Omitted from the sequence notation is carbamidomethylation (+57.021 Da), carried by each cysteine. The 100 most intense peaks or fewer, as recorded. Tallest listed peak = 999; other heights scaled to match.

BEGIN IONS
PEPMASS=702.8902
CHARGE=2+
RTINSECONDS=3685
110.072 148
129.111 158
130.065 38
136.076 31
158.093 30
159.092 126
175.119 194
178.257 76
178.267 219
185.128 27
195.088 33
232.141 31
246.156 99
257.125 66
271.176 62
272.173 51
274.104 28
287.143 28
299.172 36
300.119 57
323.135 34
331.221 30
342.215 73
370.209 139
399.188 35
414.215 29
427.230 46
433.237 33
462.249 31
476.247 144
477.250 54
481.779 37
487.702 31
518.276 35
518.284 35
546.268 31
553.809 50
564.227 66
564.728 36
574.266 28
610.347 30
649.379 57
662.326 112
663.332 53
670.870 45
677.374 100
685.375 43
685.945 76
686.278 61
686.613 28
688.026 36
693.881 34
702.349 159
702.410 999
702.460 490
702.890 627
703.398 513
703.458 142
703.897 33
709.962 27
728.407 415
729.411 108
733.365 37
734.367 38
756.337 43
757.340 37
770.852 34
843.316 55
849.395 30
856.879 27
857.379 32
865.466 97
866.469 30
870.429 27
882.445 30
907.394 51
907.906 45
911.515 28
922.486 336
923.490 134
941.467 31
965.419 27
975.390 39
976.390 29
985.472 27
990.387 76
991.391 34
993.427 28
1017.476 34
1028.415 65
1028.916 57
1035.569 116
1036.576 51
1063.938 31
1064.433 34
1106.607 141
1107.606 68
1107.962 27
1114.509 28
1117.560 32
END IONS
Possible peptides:
  GGAIAIGHPIGASGAR - high, 99%
Monoisotopic mass: 1403.7633 Da; Error: +1.8 ppm; Explained intensity: 43%; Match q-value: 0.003; From protein: Beta-ketothiolase (phbAch, Q2K324); Taxon: Rhizobium etli; Measured neutral mass: 1403.766 Da; Specificity: one end was not made by the enzyme; Residues whose order the peaks leave open: G1-A3, P9-G14
Ion assignments:
702.890 → p++
703.398 → p++ isotope
728.407 → y8
922.486 → y10
175.119 → y1
110.072 → immonium H
1106.607 → y12
370.209 → b5
923.490 → y10 isotope
1035.569 → y11
729.411 → y8 isotope
677.374 → b8
246.156 → y2
865.466 → y9
342.215 → a5
1107.606 → y12 isotope
271.176 → a4
649.379 → a8
1036.576 → y11 isotope
553.809 → y12++
299.172 → b4
518.284 → y11++
693.881 → p-H2O++
433.237 → y9++
703.897 → p++ 2nd isotope
158.093 → a3
866.469 → y9 isotope
610.347 → y13++

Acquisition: Species of origin: Rhizobium etli CFN 42. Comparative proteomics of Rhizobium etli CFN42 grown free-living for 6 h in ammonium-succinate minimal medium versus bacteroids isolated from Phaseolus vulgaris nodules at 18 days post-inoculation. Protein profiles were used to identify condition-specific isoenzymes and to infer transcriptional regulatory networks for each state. Sample conditions: strain: CFN42; material: free-living cells; setting: free-living culture; time: 6 h growth; medium: minimal medium with ammonium chloride and succinate. The protein sample was treated with trypsin for digestion. The measurements used LTQ as the mass spectrometer and HCD for fragmentation.